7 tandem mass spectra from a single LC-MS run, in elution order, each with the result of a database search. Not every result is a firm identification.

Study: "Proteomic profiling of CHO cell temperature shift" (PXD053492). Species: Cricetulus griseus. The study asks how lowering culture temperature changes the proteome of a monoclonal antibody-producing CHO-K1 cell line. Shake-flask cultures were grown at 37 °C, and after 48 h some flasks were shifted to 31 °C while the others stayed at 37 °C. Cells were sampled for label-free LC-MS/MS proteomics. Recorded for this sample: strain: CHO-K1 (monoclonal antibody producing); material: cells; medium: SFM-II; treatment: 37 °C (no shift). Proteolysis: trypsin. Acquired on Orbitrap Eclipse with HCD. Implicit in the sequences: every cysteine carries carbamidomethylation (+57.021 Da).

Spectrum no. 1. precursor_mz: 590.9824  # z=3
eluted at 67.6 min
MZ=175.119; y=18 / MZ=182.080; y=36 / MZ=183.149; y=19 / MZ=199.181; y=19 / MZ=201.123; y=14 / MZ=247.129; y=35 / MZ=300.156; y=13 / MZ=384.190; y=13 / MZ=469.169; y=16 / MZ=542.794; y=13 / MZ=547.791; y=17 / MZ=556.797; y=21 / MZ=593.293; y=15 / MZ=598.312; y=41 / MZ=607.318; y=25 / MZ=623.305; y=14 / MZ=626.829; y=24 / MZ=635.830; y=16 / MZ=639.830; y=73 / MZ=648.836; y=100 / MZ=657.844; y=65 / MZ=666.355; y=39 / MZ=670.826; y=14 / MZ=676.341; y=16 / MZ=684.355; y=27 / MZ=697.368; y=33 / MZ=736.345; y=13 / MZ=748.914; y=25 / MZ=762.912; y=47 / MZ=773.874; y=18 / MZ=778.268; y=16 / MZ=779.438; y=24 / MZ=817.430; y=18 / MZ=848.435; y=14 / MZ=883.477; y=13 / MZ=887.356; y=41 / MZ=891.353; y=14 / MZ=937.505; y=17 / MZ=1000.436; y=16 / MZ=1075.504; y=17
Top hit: IRLEAYHTQTTPLVE
Confidence in the match: fair, 80%
Peaks accounted for: 247.129: y2; 883.477: b7; 556.797: b9²⁺; 607.318: b10²⁺; 657.844: b11²⁺; 762.912: b13²⁺; 547.791: b9-H2O²⁺; 598.312: b10-H2O²⁺; 648.836: b11-H2O²⁺; 697.368: b12-H2O²⁺; 300.156: TTP internal

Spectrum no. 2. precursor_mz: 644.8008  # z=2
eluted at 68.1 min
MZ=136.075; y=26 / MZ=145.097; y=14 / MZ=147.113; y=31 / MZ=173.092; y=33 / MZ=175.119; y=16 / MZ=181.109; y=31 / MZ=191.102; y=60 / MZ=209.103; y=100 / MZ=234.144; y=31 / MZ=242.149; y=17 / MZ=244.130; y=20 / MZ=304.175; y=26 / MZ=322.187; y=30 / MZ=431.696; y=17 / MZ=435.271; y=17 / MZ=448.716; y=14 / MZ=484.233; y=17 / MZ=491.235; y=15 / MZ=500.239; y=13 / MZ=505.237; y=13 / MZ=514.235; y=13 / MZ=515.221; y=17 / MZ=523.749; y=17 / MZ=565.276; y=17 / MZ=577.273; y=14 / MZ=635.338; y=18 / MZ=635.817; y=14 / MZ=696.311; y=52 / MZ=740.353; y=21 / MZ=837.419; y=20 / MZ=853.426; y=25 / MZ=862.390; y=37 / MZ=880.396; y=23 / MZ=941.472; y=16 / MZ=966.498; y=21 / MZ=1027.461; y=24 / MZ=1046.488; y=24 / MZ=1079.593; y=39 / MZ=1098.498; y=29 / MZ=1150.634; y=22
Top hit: IQHADMPSFATA
Confidence in the match: firm, 99%
Peaks accounted for: 191.102: y2; 242.149: b2; 565.276: b5; 696.311: b6; 880.396: b8; 1027.461: b9; 514.235: b9²⁺; 1098.498: b10; 173.092: y2-H2O; 244.130: y3-H2O; 515.221: y10-H2O²⁺; 862.390: b8-H2O; 431.696: b8-H2O²⁺

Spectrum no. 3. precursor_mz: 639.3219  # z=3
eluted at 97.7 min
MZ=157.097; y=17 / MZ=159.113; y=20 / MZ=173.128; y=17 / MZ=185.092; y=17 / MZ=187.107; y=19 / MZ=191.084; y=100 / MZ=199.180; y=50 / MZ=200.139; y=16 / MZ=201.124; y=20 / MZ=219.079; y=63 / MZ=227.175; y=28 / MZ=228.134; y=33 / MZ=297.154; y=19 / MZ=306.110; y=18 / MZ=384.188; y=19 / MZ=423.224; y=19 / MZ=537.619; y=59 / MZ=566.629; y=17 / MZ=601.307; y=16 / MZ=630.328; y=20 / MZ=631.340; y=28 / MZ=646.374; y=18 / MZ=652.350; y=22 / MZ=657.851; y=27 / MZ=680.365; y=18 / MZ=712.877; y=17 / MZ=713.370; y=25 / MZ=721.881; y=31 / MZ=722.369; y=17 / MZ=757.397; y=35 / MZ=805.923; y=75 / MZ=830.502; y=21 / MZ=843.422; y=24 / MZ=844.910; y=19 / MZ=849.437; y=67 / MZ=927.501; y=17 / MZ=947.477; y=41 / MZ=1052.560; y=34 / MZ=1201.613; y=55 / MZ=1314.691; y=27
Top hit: SMSPAQLGSTIYKEFEK
Confidence in the match: firm, 99%
Peaks accounted for: 423.224: y3; 680.365: y5; 843.422: y6; 1201.613: y10; 601.307: y10²⁺; 1314.691: y11; 657.851: y11²⁺; 721.881: y12²⁺; 757.397: y13²⁺; 805.923: y14²⁺; 537.619: y14³⁺; 849.437: y15²⁺; 566.629: y15³⁺; 219.079: b2; 306.110: b3; 712.877: y12-H2O²⁺; 713.370: y12-NH3²⁺; 191.084: a2; 157.097: SP-CO internal; 185.092: SP internal; 297.154: PAQ internal; 384.188: SPAQ internal

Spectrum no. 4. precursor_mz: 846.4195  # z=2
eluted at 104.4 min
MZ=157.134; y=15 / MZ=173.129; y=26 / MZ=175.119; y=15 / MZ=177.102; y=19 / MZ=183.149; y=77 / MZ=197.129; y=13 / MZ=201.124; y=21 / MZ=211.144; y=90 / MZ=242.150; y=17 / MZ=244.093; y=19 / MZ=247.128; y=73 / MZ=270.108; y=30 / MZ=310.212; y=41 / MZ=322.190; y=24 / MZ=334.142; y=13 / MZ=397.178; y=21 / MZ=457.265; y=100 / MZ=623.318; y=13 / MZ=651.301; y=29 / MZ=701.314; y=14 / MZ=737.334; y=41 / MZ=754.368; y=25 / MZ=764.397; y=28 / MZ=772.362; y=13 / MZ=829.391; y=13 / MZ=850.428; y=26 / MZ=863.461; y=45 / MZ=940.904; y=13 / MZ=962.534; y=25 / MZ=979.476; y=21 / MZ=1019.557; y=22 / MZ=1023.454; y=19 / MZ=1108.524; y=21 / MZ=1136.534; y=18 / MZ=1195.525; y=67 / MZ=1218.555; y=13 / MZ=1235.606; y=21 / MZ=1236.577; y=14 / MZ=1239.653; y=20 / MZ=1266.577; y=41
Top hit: ELDHGVLVVGYGFEGT
Confidence in the match: fair, 70%
Peaks accounted for: 651.301: b6; 764.397: b7; 863.461: b8; 962.534: b9; 1019.557: b10; 1239.653: b12; 623.318: a6

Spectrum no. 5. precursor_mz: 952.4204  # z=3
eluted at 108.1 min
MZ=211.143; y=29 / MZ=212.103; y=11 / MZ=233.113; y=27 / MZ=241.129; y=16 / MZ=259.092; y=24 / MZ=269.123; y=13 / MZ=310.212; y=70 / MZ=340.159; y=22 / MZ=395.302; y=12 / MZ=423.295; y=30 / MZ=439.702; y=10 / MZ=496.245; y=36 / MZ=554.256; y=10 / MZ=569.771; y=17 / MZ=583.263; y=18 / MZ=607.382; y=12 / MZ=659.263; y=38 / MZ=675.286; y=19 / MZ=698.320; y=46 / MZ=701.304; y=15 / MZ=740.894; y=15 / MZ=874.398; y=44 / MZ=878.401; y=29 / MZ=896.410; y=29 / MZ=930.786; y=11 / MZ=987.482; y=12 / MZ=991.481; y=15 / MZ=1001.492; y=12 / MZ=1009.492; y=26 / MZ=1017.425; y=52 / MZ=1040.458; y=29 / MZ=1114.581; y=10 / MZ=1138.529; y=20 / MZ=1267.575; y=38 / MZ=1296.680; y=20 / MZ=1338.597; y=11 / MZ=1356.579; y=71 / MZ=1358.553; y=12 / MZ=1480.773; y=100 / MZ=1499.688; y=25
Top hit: AGGMPGGMPGGFPGGGAPPSGGASSGPTIEEVD
Confidence in the match: tentative, 60%
Peaks accounted for: 233.113: y2; 1499.688: y16; 659.263: b8; 1017.425: b12; 1356.579: b17; 212.103: PGG internal; 269.123: PGGG internal; 340.159: PGGGA internal

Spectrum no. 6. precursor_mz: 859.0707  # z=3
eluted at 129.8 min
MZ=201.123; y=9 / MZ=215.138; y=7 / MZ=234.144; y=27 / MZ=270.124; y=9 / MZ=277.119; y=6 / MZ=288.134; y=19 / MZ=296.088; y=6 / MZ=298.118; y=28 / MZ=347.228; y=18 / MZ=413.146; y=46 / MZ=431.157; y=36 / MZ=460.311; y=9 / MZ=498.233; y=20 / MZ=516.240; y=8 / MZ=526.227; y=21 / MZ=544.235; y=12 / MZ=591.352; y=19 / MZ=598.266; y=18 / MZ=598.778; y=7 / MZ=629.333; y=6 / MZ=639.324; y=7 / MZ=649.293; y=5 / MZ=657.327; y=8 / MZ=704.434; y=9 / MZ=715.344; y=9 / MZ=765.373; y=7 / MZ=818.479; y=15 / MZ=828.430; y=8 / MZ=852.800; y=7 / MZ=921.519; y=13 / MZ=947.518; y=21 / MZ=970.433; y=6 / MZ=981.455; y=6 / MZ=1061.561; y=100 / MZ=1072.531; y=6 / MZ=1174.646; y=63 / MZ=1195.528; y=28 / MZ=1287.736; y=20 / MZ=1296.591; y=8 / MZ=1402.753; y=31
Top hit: ELFEFVTDPSITPENMDGYLEK at M+1
Confidence in the match: tentative, 60%
Peaks accounted for: 1195.528: y10; 598.266: y10²⁺; 1296.591: y11; 765.373: b6; 981.455: b8; 215.138: a2

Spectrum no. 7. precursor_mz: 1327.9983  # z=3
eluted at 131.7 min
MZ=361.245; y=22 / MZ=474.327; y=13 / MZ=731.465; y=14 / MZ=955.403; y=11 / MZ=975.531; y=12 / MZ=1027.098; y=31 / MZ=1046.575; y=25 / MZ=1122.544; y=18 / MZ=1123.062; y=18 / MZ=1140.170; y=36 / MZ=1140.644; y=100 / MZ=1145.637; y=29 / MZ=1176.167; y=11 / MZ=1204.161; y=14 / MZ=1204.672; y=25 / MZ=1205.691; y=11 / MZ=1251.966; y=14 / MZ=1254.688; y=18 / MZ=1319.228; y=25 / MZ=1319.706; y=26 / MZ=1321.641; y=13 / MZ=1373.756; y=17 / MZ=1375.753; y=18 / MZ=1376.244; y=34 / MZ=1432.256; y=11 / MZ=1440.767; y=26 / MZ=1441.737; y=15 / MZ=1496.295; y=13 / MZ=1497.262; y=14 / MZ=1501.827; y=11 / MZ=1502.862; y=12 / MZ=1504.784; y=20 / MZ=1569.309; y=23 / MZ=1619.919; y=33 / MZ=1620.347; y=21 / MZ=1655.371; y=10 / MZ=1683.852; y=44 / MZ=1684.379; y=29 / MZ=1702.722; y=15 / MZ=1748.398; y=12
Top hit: VEEQEGATEQEN[Deamidated]GATGAPEPLEVIKEVVAEDGTVITIK at M+1
Confidence in the match: good, 85%
Peaks accounted for: 361.245: y3; 474.327: y4; 731.465: y7; 975.531: y9; 1046.575: y10; 1145.637: y11; 1373.756: y13; 1501.827: y14; 1027.098: y19²⁺; 1204.161: y23²⁺; 1254.688: y24²⁺; 1376.244: y27²⁺; 1440.767: y28²⁺; 1504.784: y29²⁺; 1569.309: y30²⁺; 1655.371: y32²⁺; 1683.852: y33²⁺; 1748.398: y34²⁺; 1702.722: b17; 1432.256: y28-NH3²⁺; 1496.295: y29-NH3²⁺; 955.403: b9-H2O; 1321.641: prec-H2O³⁺; 1204.672: y23²⁺ isotope